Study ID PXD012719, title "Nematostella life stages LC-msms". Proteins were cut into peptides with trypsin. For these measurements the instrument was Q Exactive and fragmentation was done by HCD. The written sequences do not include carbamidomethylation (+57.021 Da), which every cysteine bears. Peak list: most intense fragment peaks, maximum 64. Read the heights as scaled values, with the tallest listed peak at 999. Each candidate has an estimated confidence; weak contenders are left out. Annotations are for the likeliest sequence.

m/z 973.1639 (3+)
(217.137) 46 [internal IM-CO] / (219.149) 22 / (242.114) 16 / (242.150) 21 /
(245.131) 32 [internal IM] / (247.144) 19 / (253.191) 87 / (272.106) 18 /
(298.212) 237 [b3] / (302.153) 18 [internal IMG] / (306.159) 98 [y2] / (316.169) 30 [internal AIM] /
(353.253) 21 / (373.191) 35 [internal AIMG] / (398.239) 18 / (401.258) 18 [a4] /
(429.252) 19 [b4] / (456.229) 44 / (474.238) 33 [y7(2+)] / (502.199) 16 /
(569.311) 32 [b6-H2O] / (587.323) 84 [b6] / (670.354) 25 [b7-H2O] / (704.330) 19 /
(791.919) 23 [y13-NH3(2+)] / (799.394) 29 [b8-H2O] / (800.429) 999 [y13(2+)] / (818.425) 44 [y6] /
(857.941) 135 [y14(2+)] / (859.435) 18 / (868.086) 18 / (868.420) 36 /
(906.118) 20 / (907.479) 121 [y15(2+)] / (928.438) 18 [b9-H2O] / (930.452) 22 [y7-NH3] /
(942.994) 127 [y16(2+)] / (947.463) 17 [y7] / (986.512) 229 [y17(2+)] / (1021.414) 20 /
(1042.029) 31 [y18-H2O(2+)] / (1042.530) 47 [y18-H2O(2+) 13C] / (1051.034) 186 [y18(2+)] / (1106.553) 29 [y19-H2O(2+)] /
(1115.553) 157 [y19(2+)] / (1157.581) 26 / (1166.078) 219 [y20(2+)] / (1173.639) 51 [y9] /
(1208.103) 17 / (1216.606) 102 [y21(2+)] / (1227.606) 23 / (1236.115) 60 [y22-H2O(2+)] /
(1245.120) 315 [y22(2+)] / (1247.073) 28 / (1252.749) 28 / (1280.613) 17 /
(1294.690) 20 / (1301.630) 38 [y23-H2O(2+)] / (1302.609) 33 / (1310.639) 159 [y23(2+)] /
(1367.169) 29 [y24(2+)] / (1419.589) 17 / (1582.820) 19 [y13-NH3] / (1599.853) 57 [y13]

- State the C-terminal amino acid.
  That is arginine (R).

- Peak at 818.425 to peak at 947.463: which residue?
  With a residue mass of 129.043, glutamate (E) matches the gap of 129.038.

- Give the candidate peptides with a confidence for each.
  {"IAIMGTTEESAVDPLTDILELRNEMR": "secure"}

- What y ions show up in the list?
  y2, y6, y7, y9, y13, y14, y15, y16, y17, y18, y19, y20, y21, y22, y23 and y24.